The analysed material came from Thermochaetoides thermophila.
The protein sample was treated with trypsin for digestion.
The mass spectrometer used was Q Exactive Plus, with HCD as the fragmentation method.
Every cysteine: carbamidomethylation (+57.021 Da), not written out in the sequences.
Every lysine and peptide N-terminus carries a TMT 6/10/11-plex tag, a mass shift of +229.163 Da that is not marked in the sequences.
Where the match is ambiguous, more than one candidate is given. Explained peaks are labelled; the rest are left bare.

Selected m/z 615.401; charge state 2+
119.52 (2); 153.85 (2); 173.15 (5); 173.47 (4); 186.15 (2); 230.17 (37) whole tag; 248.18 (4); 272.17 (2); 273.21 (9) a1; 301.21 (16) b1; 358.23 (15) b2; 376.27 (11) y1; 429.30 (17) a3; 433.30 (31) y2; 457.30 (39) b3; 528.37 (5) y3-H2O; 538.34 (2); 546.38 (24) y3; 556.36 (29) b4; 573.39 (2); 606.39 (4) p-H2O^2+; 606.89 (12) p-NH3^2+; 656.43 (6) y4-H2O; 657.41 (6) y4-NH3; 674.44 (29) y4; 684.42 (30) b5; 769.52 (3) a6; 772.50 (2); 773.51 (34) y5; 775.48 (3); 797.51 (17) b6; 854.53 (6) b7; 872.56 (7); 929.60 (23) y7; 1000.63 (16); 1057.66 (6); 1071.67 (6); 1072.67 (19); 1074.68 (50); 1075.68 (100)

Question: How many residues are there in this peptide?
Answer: 8 amino acid residues.

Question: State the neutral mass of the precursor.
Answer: The value is 1228.787 Da, the product of (m/z − 1.00728) and 2.

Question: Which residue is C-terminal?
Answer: That is lysine (K).

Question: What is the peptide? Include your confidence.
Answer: AGVVQLGK (near certain, 99%)

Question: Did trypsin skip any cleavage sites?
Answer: Zero missed sites.

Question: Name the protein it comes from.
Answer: Uncharacterized protein (CTHT_0044120, G0S908, Chaetomium thermophilum), residues 245 to 252.